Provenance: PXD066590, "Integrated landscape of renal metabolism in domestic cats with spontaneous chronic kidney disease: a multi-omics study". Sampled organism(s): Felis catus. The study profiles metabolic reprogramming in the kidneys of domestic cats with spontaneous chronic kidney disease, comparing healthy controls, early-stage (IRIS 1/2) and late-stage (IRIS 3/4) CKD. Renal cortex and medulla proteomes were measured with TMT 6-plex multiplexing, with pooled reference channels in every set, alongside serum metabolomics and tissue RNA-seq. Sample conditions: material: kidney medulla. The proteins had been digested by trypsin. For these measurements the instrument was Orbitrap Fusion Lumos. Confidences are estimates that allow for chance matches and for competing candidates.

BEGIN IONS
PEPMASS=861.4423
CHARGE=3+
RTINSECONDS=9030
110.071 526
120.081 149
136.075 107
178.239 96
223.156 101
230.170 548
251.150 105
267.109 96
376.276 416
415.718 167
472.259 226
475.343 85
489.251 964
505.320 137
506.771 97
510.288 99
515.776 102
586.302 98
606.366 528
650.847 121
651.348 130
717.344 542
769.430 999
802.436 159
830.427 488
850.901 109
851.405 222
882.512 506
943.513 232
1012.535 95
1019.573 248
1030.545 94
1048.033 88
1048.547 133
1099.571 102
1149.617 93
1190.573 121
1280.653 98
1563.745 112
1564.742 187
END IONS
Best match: (tmt)-SGDPMILSC(cam)LMEHLYTEK(tmt) - confident
Mods: a TMT 6/10/11-plex tag on the N-terminus, carbamidomethylation on C9 and a TMT 6/10/11-plex tag on K18
Formula: C107[13C]8H186N24[15N]2O34S3
Calculated mass: 2581.2996 Da
Error: +2.1 ppm
Intensity explained: 80%
Protein match: Golgi apparatus protein 1 (GLG1, A0ABI7W0W0)
Location: 521-538
Residues whose order the peaks leave open: S1-D3, L10-E12
Ion assignments:
ion	m/z
imm. H	110.071
imm. Y	136.075
int HL-CO	223.156
whole tag	230.170
int HL	251.150
int EH	267.109
y1	376.276
b3	489.251
y2	505.320
y6 2+	510.288
b4	586.302
y3	606.366
b5	717.344
y4	769.430
a6	802.436
b6	830.427
b13 2+	850.901
y5	882.512
b7	943.513
b8-H2O	1012.535
y6	1019.573
b8	1030.545
b9	1190.573
b12	1563.745
b12 iso1	1564.742